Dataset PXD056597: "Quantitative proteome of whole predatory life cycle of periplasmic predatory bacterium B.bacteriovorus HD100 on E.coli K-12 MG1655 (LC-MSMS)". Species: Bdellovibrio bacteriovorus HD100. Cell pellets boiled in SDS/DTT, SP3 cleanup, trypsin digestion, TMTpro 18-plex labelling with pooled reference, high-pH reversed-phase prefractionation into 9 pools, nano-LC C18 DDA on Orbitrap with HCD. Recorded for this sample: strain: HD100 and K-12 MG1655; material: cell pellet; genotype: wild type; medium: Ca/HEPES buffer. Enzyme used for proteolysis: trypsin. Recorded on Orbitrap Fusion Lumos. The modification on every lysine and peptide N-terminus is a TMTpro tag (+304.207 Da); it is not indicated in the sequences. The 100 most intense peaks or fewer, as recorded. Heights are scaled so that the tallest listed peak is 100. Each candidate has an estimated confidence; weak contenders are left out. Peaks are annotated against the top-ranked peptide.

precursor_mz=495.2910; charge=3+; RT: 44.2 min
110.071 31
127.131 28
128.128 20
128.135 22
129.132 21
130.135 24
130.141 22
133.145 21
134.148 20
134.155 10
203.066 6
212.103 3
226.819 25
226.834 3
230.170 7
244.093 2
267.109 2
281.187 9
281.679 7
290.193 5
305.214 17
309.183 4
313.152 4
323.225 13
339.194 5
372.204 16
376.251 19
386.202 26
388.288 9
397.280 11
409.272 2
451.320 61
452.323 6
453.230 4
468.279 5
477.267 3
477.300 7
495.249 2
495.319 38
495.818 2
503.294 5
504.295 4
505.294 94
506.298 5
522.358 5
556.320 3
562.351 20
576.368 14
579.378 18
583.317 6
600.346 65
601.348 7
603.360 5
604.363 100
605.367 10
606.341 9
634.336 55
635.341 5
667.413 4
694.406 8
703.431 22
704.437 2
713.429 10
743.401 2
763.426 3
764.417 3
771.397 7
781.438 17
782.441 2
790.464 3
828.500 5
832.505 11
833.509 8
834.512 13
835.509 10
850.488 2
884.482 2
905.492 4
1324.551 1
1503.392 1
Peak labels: 451.320 [y1], 579.378 [y2], 290.193 [y2(2+)], 694.406 [y3], 781.438 [y4], 376.251 [b1], 505.294 [b2], 604.363 [b3], 703.431 [b4], 790.464 [b5], 905.492 [b6], 562.351 [y2-17], 281.679 [y2-17(2+)], 339.194 [y3-17(2+)], 763.426 [y4-18], 764.417 [y4-17], 477.300 [a2], 576.368 [a3], 203.066 [int. SD], 244.093 [int. DQ], 305.214 [intact tag], 127.131 [reporter ion], 128.128 [reporter ion], 128.135 [reporter ion], 129.132 [reporter ion], 130.135 [reporter ion], 130.141 [reporter ion], 133.145 [reporter ion], 134.148 [reporter ion], 134.155 [reporter ion], 452.323 [y1 iso1], 506.298 [b2 iso1], 605.367 [b3 iso1], 704.437 [b4 iso1], 782.441 [y4 iso1]
Interpretation: AEVVSDQK
Assignment confidence: 0.99
Precursor error: -1.8 ppm
Cleavages seen: 7 of 7
Protein's organism: Bdellovibrio bacteriovorus